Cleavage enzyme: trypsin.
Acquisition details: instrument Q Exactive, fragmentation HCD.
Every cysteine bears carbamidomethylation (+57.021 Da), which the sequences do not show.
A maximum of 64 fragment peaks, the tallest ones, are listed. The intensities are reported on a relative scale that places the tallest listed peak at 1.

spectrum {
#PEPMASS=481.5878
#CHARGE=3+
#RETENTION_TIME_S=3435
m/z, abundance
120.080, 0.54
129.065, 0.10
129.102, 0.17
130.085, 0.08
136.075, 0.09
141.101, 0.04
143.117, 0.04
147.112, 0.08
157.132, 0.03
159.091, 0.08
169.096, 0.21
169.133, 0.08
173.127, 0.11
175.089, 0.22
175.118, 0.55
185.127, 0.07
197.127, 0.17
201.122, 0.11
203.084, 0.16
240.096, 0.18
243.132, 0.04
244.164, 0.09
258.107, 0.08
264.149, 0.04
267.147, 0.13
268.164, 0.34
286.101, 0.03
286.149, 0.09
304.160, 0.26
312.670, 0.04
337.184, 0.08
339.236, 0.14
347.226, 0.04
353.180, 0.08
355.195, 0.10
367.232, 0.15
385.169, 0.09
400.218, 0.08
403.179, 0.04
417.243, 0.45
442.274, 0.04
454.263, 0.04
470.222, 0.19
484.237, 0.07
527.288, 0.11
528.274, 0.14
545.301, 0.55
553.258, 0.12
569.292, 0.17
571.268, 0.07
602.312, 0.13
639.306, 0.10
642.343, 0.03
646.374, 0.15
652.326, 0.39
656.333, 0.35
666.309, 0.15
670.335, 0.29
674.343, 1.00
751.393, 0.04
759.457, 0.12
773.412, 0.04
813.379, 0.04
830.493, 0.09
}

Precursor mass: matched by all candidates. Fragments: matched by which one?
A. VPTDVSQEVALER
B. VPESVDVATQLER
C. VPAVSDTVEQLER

C: VPAVSDTVEQLER. Matching the b and y ions to the spectrum gives 4 for A, 5 for B and 12 for C.

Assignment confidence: almost certain
Fragment matches: 141.101 (int PA-28), 169.096 (int PA), 169.133 (a(2)), 173.127 (int TV-28), 175.118 (y(1)), 197.127 (b(2)), 201.122 (int TV), 240.096 (int EQ-18), 243.132 (int LE), 258.107 (int EQ), 264.149 (y(4)-18^2+), 268.164 (b(3)), 286.149 (y(2)-18), 304.160 (y(2)), 339.236 (a(4)), 355.195 (int PAVS), 367.232 (b(4)), 400.218 (y(3)-17), 403.179 (int VSDT), 417.243 (y(3)), 454.263 (b(5)), 470.222 (int PAVSD), 527.288 (y(4)-18), 528.274 (y(4)-17), 545.301 (y(4)), 569.292 (b(6)), 571.268 (int PAVSDT), 642.343 (a(7)), 652.326 (b(7)-18), 656.333 (y(5)-18), 670.335 (b(7)), 674.343 (y(5)), 751.393 (b(8)-18), 773.412 (y(6))
Probable second peptide in the scan: MALAIDSIK, charge 2, m/z 481.27; its peaks: 147.112 (y(1)), 203.084 (b(2)), 347.226 (y(3)), 646.374 (y(6)), 759.457 (y(7)), 830.493 (y(8))